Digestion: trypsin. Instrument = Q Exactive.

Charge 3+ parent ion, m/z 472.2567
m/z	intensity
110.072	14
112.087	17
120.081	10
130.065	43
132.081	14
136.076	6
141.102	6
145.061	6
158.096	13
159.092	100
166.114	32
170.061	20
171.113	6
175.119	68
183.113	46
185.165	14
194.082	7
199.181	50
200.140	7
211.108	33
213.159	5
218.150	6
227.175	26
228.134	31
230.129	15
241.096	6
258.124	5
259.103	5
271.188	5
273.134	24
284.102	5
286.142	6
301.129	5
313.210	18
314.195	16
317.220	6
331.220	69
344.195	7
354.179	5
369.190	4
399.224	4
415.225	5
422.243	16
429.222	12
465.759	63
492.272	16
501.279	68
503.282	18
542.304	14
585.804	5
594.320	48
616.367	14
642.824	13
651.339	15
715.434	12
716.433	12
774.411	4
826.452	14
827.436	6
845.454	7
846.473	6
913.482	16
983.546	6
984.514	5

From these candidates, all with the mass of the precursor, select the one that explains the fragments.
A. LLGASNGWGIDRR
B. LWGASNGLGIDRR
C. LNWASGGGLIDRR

C

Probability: 99%
Matched peaks:
imm R-NH3 112.087
internal-SG 145.061
imm W 159.092
y2++ 166.114
internal-GL 171.113
y1 175.119
internal-LI-CO 199.181
a2 200.140
b2-NH3 211.108
internal-LI 227.175
b2 228.134
internal-WA-CO 230.129
internal-WA 258.124
internal-SGGG 259.103
internal-NW-CO 273.134
internal-NW 301.129
y2-H2O 313.210
y2-NH3 314.195
y2 331.220
internal-GLID 399.224
y8++ 422.243
y3-NH3 429.222
y9++ 465.759
y10-H2O++ 492.272
y10++ 501.279
y4-NH3 542.304
y11-NH3++ 585.804
y11++ 594.320
y12-NH3++ 642.824
y12++ 651.339
y8-NH3 826.452
y9-NH3 913.482
y10-H2O 983.546
y10-NH3 984.514